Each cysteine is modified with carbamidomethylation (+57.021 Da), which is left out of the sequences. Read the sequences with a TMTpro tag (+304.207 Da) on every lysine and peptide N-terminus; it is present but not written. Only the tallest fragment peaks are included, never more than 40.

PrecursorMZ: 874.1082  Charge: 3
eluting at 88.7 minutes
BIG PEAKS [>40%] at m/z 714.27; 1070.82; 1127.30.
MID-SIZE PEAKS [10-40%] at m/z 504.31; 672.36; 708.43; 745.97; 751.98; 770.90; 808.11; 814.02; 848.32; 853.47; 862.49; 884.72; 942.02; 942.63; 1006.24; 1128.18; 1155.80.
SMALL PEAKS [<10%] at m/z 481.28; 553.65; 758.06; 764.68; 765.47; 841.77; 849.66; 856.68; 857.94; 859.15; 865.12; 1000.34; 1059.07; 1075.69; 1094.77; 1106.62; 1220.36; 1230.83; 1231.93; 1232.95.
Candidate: QAPYDNLNDKDQELGEY (prob. 99%)
Modifications: only the fixed ones | Precursor mass error: +3.0 ppm | Intensity explained: 53% | Bonds covered: 11 of 16 | Protein: Secretogranin-2 (Scg2, P10362) | Position in protein: 493-509 | Protein's organism: Rattus norvegicus | Precursor neutral mass: 2619.303 Da | Peptide ends: one end was not made by the enzyme
What each peak is: 481.28 y4 | 504.31 b2 | 758.06 y10^2 | 764.68 b4 | 853.47 y7 | 862.49 b5-NH3 or y12-H2O^2 | 884.72 b10^2 | 942.02 b11^2 | 1006.24 b12^2 | 1059.07 y15^2 | 1070.82 b13^2 | 1094.77 y16^2 | 1106.62 b7 | 1127.30 b14^2 | 1155.80 b15^2 | 1220.36 b16^2

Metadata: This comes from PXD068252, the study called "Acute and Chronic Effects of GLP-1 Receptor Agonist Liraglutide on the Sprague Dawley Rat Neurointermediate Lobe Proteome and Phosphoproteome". The sample is from Rattus norvegicus. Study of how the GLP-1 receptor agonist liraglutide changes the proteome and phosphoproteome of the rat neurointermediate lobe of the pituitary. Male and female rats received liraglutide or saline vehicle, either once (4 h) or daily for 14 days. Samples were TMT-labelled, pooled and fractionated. Sample conditions: material: neurointermediate lobe of pituitary; strain: Sprague Dawley; fraction: 12. The proteins underwent trypsin digestion. Mass spectrometer: Orbitrap Fusion Lumos. Fragmentation method: CID. Fragment m/z values are accurate only to about 0.5.